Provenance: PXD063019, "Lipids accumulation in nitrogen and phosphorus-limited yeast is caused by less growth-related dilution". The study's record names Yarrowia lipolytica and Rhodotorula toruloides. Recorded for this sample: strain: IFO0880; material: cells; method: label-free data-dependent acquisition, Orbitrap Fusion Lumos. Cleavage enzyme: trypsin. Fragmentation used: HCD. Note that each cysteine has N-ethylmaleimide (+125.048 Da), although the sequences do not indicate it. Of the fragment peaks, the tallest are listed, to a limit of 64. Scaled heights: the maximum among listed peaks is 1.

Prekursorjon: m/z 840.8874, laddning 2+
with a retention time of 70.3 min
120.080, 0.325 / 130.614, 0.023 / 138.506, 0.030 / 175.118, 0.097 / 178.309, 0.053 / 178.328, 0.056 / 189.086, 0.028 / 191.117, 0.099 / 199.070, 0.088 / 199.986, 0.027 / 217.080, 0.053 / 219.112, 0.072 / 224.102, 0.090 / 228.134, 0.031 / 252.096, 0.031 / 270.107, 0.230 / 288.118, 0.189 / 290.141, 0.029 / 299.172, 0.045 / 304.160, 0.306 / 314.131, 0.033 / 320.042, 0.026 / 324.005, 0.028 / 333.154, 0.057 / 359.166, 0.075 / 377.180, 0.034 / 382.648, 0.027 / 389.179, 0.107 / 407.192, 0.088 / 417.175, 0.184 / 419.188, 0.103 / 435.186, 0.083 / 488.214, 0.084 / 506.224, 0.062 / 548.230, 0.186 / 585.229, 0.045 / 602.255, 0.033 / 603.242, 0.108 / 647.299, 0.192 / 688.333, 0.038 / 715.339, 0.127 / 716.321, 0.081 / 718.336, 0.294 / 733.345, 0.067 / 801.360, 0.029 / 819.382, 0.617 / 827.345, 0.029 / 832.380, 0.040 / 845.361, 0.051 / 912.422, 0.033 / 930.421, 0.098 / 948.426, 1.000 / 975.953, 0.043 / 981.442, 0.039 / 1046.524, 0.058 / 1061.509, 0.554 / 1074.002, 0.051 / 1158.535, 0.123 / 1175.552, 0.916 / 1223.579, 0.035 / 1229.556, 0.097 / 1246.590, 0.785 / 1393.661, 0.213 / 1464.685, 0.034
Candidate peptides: {"ESAFANLETAVEDER": "very high, 99%"}
Mods: none
Matched intensity: 89%
Backbone bonds with an ion: 13 of 14
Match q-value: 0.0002
Protein's organism: Rhodotorula toruloides
Stretches of unproven order: E1-S2
Marked peaks:
imm. F	120.080
y1	175.118
a2	189.086
int AF-28	191.117
b2-18	199.070
b2	217.080
int AF	219.112
int NL	228.134
b3-18	270.107
b3	288.118
int ANL	299.172
y2	304.160
int FAN	333.154
int SAFA	377.180
a4	407.192
b4-18	417.175
y3	419.188
b4	435.186
b5-18	488.214
b5	506.224
y4	548.230
b6-18	602.255
b6-17	603.242
y5	647.299
y12-18(2+)	688.333
b7-18	715.339
b7-17	716.321
y6	718.336
b7	733.345
y7	819.382
prec-17(2+)	832.380
b8-17	845.361
y8-18	930.421
y8	948.426
y9	1061.509
y10-17	1158.535
y10	1175.552
y11-17	1229.556
y11	1246.590
y12	1393.661
y13	1464.685